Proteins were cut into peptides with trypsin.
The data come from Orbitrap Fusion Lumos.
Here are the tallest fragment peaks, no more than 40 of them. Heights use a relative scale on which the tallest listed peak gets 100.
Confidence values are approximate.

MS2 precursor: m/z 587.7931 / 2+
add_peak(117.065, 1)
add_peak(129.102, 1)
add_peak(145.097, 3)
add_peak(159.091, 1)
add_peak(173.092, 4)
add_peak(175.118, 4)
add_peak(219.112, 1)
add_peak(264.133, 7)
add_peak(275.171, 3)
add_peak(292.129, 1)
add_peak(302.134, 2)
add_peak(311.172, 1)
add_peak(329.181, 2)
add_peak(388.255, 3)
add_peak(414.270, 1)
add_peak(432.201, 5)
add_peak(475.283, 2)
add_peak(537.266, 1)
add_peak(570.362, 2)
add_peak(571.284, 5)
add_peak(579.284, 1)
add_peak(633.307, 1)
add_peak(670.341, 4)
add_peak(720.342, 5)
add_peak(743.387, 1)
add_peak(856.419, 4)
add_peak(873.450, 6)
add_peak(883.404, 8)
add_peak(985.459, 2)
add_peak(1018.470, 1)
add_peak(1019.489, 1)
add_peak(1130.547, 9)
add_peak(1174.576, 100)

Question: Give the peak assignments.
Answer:
y(1)	175.118
y(3)	432.201
y(6)	873.450
y(8) 2+	537.266
b(2)	173.092
b(3)	302.134
b(6)	743.387
y(5)-NH3	670.341
y(6)-NH3	856.419
y(7)-NH3	985.459
a(2)	145.097
p-NH3 2+	579.284
p	1174.576
W immonium	159.091

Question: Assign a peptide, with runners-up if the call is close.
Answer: TAEWVRPC[+57.0215]R
Match confidence: very strong